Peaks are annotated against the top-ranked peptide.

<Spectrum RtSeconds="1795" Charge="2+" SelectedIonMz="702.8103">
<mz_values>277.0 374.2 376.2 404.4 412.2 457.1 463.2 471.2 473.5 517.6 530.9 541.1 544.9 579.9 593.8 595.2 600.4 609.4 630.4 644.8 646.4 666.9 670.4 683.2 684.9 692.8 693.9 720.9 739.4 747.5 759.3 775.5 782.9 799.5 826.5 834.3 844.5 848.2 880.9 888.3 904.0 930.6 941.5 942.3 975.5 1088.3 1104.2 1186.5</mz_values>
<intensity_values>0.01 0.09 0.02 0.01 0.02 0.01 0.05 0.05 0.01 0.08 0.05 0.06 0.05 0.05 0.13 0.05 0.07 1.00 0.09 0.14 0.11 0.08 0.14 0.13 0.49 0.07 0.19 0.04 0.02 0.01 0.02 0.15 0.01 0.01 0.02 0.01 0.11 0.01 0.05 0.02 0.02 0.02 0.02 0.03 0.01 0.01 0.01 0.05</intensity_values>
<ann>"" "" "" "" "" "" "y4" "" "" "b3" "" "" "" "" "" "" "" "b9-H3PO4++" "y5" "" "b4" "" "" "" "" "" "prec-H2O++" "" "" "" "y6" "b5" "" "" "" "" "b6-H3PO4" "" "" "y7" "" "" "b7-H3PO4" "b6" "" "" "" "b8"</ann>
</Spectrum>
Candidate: (+229.16)-SSLEES(+79.97)PFEA
How sure: 99%
PTMs: a TMT 6/10/11-plex tag on the N-terminus and phosphorylation on S6
Chemical formula: C55[13C]4H91N11[15N]O25P
Monoisotopic mass: 1403.6060 Da
Explained intensity: 49%
Cleavages seen: 5 of 9
Organism: Homo sapiens
Residues the ladder does not order: S1-L3, P7-F8, E9-A10

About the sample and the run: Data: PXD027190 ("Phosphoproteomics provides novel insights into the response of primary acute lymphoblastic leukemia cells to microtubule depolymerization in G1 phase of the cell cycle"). Source organism: Homo sapiens. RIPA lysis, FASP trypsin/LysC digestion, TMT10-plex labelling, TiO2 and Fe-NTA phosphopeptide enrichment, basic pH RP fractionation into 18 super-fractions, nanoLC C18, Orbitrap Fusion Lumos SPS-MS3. Sample conditions: strain: ALL-5 primary acute lymphoblastic leukemia cells; material: cells (G1 phase, elutriated); health: acute lymphoblastic leukemia; medium: Iscove's Modified Dulbecco's Medium with supplements; extract: phosphopeptide enriched (TiO2 and Fe-NTA). Protease for the digest: trypsin. Analysis was carried out on Orbitrap Fusion Lumos. Fragment m/z values are accurate only to about 0.5.